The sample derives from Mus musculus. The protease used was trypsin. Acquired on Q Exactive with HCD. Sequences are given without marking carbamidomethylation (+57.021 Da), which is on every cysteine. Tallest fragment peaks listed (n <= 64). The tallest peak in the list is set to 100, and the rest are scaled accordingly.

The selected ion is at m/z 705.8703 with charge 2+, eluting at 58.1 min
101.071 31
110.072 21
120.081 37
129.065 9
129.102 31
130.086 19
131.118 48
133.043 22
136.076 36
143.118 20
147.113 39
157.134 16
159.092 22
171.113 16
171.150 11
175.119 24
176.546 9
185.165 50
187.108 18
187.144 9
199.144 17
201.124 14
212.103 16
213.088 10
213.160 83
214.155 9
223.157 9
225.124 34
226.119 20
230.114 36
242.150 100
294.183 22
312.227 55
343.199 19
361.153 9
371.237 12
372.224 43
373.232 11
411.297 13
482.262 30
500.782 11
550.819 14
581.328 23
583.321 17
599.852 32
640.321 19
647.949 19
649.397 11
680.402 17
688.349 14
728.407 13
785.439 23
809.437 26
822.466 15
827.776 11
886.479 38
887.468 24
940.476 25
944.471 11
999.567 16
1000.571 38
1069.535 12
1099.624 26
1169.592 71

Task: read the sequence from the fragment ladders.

Neutral mass 1409.726 Da (precursor m/z 705.8703, 2+).

y fragments, read from the C-terminus, starting with one water and one proton (19.018):
y1 147.113: +128.095 = K
y2 294.183: +147.070 = F
y4 482.262: +188.079 = a gap, perhaps G + M, or S + T
y5 581.328: +99.066 = V
y6 680.402: +99.074 = V
y7 809.437: +129.035 = E
y8 940.476: +131.039 = M
y10 1169.592: +229.116 = a gap, perhaps Q + T
Gap between the last y ion and the whole peptide (MH+): 241.14 = a gap, perhaps L/I + Q

b series, read from the N-terminus, starting from a proton (1.007):
b2 242.150: +241.143 = a gap, perhaps L/I + Q
b3 343.199: +101.049 = T

From b 343.199, y 940.476 and the neutral mass: 128.07 = Q

What the steps support is [241.143 Da]TQMEVV[188.079 Da]FK; they leave the rest open.

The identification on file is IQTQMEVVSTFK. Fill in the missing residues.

Gap 241.143 -> IQ (241.143)
Gap 188.079 -> ST (188.080)
Calculated mass 1409.722 Da; observed 1409.726 Da.

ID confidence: 99%
Fragment assignments: 242.15 (b_2), 1169.59 (y_10), 147.11 (y_1), 120.08 (immonium F), 225.12 (b_2-NH3), 129.10 (y_1-H2O), 101.07 (immonium Q), 482.26 (y_4), 809.44 (y_7), 940.48 (y_8), 581.33 (y_5), 294.18 (y_2), 130.09 (y_1-NH3), 640.32 (y_11-H2O^2+), 343.20 (b_3), 680.40 (y_6), 361.15 (internal TQM), 214.16 (a_2)